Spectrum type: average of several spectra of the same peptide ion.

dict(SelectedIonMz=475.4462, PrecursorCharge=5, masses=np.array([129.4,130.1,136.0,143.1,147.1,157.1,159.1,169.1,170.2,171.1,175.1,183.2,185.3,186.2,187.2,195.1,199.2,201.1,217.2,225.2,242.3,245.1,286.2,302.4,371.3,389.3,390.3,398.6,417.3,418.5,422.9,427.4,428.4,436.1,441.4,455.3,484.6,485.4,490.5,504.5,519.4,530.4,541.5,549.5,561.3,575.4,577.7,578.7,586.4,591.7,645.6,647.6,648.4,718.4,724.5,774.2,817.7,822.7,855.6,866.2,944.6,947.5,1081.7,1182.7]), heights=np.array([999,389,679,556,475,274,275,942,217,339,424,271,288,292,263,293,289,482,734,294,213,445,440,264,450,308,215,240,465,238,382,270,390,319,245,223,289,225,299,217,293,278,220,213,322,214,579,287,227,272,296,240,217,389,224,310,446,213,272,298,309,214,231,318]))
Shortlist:
1) IMGLDLPSGGHLTHGYYTAGGKK: near certain
Formula: C106H165N29O31S
Calculated mass: 2372.1947 Da
Matched intensity: 33%
Order taken from the database: I1-M2, G3-D5, G9-L12, G15-Y16, T18-A19, G20-K22
What each peak is:
- 147.1: y_1
- 389.3: y_4
- 195.1: y_4^2
- 561.3: y_6
- 724.5: y_7
- 944.6: y_9
- 1081.7: y_10
- 541.5: y_10^2
- 1182.7: y_11
- 591.7: y_11^2
- 774.2: y_15^2
- 817.7: y_16^2
- 866.2: y_17^2
- 577.7: y_17^3
- 245.1: b_2
- 530.4: b_5
- 130.1: y_1-17
- 217.2: a_2
- 136.0: imm Y

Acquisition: Source species: Zea mays. Fragmented using HCD. Fragment tolerance: 0.5 m/z.